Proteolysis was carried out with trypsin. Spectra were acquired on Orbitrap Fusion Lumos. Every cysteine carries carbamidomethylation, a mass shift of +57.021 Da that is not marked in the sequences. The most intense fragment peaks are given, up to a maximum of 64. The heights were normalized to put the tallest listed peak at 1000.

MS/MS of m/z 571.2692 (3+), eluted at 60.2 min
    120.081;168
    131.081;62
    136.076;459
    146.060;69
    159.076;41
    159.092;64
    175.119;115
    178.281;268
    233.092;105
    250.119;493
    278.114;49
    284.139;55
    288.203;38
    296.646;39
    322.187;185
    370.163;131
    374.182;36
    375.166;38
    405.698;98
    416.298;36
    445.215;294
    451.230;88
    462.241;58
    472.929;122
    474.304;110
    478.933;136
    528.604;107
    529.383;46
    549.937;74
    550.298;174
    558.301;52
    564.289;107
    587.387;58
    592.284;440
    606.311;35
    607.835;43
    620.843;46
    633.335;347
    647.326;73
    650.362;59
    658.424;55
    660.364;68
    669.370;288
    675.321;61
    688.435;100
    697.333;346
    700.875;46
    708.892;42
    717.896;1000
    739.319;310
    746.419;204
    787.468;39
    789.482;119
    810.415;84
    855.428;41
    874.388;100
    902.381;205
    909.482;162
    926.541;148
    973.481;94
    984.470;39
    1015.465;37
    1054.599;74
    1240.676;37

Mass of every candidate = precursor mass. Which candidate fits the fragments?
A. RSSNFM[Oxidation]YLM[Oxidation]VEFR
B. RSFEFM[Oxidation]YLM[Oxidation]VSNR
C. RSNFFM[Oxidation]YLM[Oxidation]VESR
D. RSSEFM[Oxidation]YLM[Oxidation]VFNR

A, RSSNFM[Oxidation]YLM[Oxidation]VEFR. The b and y ion matches total 14 for A, 1 for B, 1 for C and 1 for D.

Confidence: 0.99
Labelled peaks:
- 175.119: y1
- 322.187: y2
- 451.230: y3
- 550.298: y4
- 697.333: y5
- 810.415: y6
- 973.481: y7
- 445.215: b4
- 592.284: b5
- 296.646: b5 2+
- 739.319: b6
- 370.163: b6 2+
- 902.381: b7
- 1015.465: b8
- 633.335: y5-CH4SO
- 746.419: y6-CH4SO
- 909.482: y7-CH4SO
- 675.321: b6-CH4SO
- 564.289: a5
- 874.388: a7
- 549.937: parent-CH4SO 3+
- 120.081: imm. F
- 136.076: imm. Y